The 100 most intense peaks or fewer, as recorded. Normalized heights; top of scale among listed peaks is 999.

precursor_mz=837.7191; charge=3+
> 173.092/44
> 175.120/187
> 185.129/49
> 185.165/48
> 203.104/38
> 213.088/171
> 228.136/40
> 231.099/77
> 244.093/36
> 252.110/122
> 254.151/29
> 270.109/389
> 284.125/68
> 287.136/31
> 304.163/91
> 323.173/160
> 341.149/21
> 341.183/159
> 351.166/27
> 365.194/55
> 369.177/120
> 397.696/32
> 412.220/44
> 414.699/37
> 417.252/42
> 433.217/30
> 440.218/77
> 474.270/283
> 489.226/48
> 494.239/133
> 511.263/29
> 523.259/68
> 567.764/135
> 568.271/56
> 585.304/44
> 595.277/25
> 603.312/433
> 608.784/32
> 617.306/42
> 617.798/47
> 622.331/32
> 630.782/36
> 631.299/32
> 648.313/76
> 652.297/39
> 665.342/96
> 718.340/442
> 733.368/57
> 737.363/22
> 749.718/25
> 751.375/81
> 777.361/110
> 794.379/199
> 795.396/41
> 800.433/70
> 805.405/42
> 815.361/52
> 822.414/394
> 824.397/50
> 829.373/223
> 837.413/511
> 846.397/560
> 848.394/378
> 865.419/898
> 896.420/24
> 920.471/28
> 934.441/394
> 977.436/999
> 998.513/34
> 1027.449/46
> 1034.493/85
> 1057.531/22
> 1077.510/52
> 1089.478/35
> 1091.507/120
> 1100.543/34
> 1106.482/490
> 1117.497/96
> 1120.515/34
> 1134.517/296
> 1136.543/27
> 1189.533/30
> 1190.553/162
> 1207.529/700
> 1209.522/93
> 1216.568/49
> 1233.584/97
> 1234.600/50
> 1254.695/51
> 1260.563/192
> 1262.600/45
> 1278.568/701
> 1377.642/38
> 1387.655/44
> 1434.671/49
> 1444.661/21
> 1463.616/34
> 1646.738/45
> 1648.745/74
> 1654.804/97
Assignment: HNLEK[+43.0058]EAPDGVATEMQDEGLER
Assignment confidence: 90%
Next best: none found
Chemical formula: C102H163N31O41S; Monoisotopic mass: 2510.1343 Da; Error: +0.4 ppm; Matched intensity: 74%; Cleavages seen: 19 of 21; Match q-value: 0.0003; Organism: Enterobacter cloacae
Annotation:
- y1, 175.120
- y2, 304.163
- y3, 417.252
- y4, 474.270
- y5, 603.312
- y6, 718.340
- y7, 846.397
- y8, 977.436
- y8^2, 489.226
- y9, 1106.482
- y10, 1207.529
- y11, 1278.568
- y12, 1377.642
- y13, 1434.671
- y15, 1646.738
- b2, 252.110
- b3, 365.194
- b4, 494.239
- b5, 665.342
- b6, 794.379
- b6^2, 397.696
- b7, 865.419
- b7^2, 433.217
- b9, 1077.510
- b10, 1134.517
- b10^2, 567.764
- b11, 1233.584
- b11^2, 617.306
- y2-17, 287.136
- y5-18, 585.304
- y6-17^2, 351.166
- y7-17, 829.373
- y7-18^2, 414.699
- y10-18, 1189.533
- y11-18, 1260.563
- y11-18^2, 630.782
- y15-17^2, 815.361
- b5-17, 648.313
- b6-17, 777.361
- b7-17, 848.394
- b10-17, 1117.497
- b11-17, 1216.568
- b11-17^2, 608.784
- b13-18, 1387.655
- b15-17, 1648.745
- internal-AT, 173.092
- internal-TE-28, 203.104
- internal-PD, 213.088
- internal-NL, 228.136
- internal-TE, 231.099
- internal-QD, 244.093
- internal-PDG, 270.109
- internal-APD, 284.125
- internal-APDG, 341.149
- internal-PDGV, 369.177
- internal-PDGVA, 440.218

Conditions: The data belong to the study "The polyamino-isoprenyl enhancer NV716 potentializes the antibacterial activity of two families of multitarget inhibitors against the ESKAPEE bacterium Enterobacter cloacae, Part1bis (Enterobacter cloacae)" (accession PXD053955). Sample source (organism): Enterobacter cloacae. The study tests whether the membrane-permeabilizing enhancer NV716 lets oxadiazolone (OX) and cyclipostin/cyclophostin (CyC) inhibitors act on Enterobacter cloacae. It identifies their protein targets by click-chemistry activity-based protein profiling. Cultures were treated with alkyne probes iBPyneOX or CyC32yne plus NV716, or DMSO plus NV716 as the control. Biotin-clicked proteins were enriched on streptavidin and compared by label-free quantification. Experimental condition: strain: ATCC 23355; material: cell lysate; extract: streptavidin enrichment of click-labelled proteins. Enzyme: trypsin. Data were collected on Q Exactive Plus. Multiply charged fragments may be listed at their singly charged m/z, since the data were charge-deconvoluted.